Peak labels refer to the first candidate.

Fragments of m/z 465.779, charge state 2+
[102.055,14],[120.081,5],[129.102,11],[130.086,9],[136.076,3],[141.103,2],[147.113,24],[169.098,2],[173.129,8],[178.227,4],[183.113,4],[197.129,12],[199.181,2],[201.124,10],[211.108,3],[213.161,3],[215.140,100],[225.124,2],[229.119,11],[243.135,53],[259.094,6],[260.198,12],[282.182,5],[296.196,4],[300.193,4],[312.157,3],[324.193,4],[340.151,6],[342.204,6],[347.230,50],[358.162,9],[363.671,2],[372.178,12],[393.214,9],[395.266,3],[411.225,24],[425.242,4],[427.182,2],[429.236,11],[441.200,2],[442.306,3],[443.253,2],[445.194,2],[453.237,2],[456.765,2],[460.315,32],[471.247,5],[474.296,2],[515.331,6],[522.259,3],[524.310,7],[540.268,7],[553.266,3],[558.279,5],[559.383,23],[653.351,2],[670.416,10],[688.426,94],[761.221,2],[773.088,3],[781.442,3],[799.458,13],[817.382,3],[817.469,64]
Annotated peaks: 102.055 = immonium E; 129.102 = y1-H2O; 130.086 = y1-NH3; 147.113 = y1; 173.129 = int. IS-CO; 183.113 = int. IS-H2O; 201.124 = int. IS; 211.108 = int. EV-H2O; 213.161 = int. VI; 215.140 = a2; 225.124 = b2-H2O; 229.119 = int. EV; 243.135 = b2; 259.094 = int. EE; 260.198 = y2; 282.182 = int. VIS-H2O; 300.193 = int. VIS; 324.193 = int. EVI-H2O; 340.151 = int. EEV-H2O; 342.204 = int. EVI; 347.230 = y3; 358.162 = int. EEV; 372.178 = b3; 429.236 = int. EVIS; 442.306 = y4-H2O; 443.253 = a4; 453.237 = b4-H2O; 460.315 = y4; 471.247 = b4; 559.383 = y5; 653.351 = b6-H2O; 670.416 = y6-H2O; 688.426 = y6; 799.458 = y7-H2O; 817.469 = y7
Proposed sequence: LEEVISIK (almost certain, 99%)
Modified residues: none
Chemical formula: C42H75N9O14
Calculated monoisotopic mass: 929.5433 Da
Intensity explained: 83%
Bond coverage: 7 of 7
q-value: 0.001
Protein's organism: Plasmodium berghei
Order not fixed by the main ion series: none

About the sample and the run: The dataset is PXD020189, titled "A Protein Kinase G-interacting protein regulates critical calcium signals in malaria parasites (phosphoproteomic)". The sample is from Plasmodium berghei ANKA. Proteins separated by SDS-PAGE, 180-220 kDa band excised, in-gel trypsin digestion, TiO2 then Fe-NTA phosphopeptide enrichment; nanoLC C18 90 min gradient, Orbitrap Fusion Lumos DDA with HCD. Cleaved with trypsin. The peptides were measured on Orbitrap Fusion Lumos.